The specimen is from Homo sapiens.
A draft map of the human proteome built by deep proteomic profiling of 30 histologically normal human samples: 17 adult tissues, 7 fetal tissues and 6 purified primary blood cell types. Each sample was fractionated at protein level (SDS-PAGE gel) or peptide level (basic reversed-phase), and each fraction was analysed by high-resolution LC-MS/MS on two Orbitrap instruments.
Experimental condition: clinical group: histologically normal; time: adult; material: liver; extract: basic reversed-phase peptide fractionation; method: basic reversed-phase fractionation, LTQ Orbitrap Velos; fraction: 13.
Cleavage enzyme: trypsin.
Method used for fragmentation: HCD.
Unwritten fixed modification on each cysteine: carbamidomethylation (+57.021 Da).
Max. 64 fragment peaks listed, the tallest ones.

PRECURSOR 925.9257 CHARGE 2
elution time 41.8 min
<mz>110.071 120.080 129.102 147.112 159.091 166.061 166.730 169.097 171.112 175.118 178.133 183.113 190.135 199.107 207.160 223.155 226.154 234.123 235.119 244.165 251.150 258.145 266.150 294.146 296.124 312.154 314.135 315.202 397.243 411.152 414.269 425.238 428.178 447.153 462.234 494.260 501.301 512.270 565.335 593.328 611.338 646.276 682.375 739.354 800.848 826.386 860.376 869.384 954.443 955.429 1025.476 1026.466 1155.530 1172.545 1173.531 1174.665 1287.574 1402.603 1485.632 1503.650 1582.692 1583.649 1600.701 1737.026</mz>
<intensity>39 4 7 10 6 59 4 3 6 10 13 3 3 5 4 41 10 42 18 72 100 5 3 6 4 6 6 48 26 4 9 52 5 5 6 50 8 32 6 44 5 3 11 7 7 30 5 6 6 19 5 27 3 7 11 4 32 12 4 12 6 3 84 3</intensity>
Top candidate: LHPTDNFAQ(+0.98)SSCFGLR (firm, 99%)
Mods: deamidation on Q9; Share of listed intensity explained: 46%; Bond coverage: 11 of 15; Protein's organism: Homo sapiens; Observed mass: 1849.837 Da; Stretches of unproven order: S11-L15
Identified fragments:
| m/z | ion |
|---|---|
| 110.07 | imm H |
| 120.08 | imm F |
| 171.11 | internal-GL |
| 175.12 | y1 |
| 199.11 | internal-PT |
| 223.16 | a2 |
| 235.12 | internal-HP |
| 251.15 | b2 |
| 296.12 | internal-PTD-18 |
| 314.14 | internal-PTD |
| 428.18 | internal-PTDN |
| 739.35 | y6 |
| 800.85 | y14^2 |
| 826.39 | y7 |
| 860.38 | y15-18^2 |
| 869.38 | y15^2 |
| 955.43 | y8 |
| 1026.47 | y9 |
| 1155.53 | y10-18 |
| 1173.53 | y10 |
| 1287.57 | y11 |
| 1402.60 | y12 |
| 1485.63 | y13-18 |
| 1503.65 | y13 |
| 1582.69 | y14-18 |
| 1600.70 | y14 |